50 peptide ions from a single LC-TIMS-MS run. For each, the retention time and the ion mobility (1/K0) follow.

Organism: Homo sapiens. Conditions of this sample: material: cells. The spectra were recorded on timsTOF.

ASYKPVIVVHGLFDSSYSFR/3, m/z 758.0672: 63.1 min, 1/K0 1.026
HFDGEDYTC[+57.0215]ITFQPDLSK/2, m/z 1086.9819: 53.4 min, 1/K0 1.211
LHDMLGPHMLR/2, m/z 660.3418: 29.8 min, 1/K0 1.000
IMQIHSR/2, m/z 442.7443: 9.0 min, 1/K0 0.820
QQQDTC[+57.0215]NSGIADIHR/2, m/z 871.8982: 14.4 min, 1/K0 1.087
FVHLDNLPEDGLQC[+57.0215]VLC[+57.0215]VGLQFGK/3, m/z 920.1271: 85.4 min, 1/K0 1.036
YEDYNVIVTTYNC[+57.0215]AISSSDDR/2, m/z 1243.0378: 64.7 min, 1/K0 1.298
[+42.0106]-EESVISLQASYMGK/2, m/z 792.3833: 68.9 min, 1/K0 1.094
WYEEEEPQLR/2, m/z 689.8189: 34.4 min, 1/K0 0.978
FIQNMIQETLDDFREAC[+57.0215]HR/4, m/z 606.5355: 77.6 min, 1/K0 0.840
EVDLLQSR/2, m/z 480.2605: 25.7 min, 1/K0 0.827
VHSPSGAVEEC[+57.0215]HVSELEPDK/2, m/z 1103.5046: 21.7 min, 1/K0 1.207
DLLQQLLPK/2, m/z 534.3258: 75.8 min, 1/K0 0.882
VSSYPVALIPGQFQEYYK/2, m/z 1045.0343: 74.7 min, 1/K0 1.218
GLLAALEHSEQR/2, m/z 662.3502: 41.0 min, 1/K0 1.012
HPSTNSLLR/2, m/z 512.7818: 12.2 min, 1/K0 0.866
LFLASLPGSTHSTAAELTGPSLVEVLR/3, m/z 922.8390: 80.6 min, 1/K0 1.082
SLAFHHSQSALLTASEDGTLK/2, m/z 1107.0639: 36.3 min, 1/K0 1.268
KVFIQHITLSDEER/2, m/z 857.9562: 30.7 min, 1/K0 1.104
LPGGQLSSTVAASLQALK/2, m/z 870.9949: 73.7 min, 1/K0 1.127
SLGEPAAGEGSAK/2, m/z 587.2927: 10.3 min, 1/K0 0.892
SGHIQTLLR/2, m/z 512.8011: 19.2 min, 1/K0 0.860
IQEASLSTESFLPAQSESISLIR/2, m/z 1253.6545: 75.8 min, 1/K0 1.321
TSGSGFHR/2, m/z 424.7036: 6.8 min, 1/K0 0.781
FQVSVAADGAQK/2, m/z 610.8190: 26.6 min, 1/K0 0.925
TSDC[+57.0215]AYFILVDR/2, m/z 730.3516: 60.8 min, 1/K0 1.009
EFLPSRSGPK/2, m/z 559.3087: 9.6 min, 1/K0 0.894
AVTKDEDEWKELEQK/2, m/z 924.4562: 24.8 min, 1/K0 1.134
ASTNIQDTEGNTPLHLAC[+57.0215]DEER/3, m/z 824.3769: 35.4 min, 1/K0 0.940
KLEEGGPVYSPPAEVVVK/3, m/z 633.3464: 39.7 min, 1/K0 0.959
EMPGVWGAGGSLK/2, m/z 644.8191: 46.4 min, 1/K0 0.953
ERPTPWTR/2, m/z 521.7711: 14.2 min, 1/K0 0.888
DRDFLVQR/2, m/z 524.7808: 21.9 min, 1/K0 0.862
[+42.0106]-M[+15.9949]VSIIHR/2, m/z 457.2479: 27.2 min, 1/K0 0.827
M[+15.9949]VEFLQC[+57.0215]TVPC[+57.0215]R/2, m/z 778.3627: 45.2 min, 1/K0 1.028
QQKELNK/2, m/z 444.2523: 7.5 min, 1/K0 0.813
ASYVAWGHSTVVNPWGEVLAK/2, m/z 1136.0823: 67.3 min, 1/K0 1.285
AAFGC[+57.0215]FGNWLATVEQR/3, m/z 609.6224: 80.9 min, 1/K0 0.879
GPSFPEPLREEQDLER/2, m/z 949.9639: 43.9 min, 1/K0 1.149
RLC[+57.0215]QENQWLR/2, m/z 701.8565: 24.5 min, 1/K0 0.992
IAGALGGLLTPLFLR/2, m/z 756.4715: 89.3 min, 1/K0 1.064
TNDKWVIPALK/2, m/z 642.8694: 47.6 min, 1/K0 0.980
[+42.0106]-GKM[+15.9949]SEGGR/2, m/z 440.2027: 7.9 min, 1/K0 0.796
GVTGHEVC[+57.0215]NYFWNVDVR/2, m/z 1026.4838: 55.4 min, 1/K0 1.199
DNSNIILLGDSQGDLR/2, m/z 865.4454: 56.8 min, 1/K0 1.104
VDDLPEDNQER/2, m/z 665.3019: 14.5 min, 1/K0 0.945
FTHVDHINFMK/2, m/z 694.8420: 29.8 min, 1/K0 0.985
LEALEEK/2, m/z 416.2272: 14.6 min, 1/K0 0.787
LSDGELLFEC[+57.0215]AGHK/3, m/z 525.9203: 42.5 min, 1/K0 0.843
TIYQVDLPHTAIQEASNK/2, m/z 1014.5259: 45.2 min, 1/K0 1.242